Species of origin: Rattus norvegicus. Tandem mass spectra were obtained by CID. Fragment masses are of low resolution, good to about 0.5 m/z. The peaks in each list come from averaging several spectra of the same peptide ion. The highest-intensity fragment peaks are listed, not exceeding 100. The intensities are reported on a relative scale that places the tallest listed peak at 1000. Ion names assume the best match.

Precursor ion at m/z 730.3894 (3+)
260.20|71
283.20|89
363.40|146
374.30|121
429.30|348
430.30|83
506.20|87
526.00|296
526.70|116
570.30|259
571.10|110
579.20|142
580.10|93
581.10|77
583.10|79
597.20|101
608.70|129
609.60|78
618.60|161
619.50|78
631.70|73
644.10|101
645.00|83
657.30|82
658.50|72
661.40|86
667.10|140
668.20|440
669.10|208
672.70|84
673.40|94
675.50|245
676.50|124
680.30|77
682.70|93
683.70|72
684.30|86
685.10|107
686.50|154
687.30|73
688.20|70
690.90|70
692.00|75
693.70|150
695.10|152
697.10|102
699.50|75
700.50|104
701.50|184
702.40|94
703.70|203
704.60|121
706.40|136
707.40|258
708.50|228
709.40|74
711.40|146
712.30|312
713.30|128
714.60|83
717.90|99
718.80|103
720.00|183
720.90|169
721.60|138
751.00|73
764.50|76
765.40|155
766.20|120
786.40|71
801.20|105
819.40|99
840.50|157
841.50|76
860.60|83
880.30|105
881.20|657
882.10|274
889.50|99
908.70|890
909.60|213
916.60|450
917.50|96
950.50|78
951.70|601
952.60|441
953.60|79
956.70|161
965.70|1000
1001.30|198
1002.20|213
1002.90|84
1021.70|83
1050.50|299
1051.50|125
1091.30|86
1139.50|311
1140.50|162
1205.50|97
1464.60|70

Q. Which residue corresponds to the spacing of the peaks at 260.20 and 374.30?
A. A difference of 114.10 is observed; it matches asparagine (N), residue mass 114.04.

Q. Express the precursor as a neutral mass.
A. 2188.146 Da [(m/z − 1.00728) × 3].

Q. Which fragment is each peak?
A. b2 (260.20) | y7++ (363.40) | b3 (374.30) | y4 (429.30) | y4 isotope (430.30) | y10++ (526.00) | b10++ (570.30) | b12++ (675.50) | y13++ (682.70) | y7-H2O (707.40) | y14++ (751.00) | y15++ (786.40) | y8 (840.50) | y8 isotope (841.50) | b16++ (881.20) | y17++ (908.70) | y18++ (965.70) | y10 (1050.50) | y10 isotope (1051.50) | b10 (1139.50) | b10 isotope (1140.50) | b13 (1464.60)

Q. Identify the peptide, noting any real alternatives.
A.
1. MKNPFAHLAEPLDPAQPGKK 99%

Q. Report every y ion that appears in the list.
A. y4, y7, y8, y10, y13, y14, y15, y17 and y18.

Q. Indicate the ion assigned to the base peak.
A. It is y18++ at m/z 965.70: the last 18 residues (NPFAHLAEPLDPAQPGKK), charge 2+.

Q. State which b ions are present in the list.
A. b2, b3, b10, b12, b13 and b16.